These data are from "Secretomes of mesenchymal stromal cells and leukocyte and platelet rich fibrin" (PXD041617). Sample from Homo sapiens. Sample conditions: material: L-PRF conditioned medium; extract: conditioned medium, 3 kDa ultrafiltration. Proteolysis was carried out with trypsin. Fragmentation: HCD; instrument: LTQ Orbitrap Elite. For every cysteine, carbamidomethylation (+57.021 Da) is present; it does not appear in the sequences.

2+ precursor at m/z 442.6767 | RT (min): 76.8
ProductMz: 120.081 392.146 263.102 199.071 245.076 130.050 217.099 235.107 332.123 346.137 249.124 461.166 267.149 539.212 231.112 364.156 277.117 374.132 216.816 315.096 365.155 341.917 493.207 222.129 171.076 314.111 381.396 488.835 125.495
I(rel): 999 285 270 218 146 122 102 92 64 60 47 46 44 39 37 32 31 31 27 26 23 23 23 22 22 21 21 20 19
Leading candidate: unidentified
Neutral mass: 883.339 Da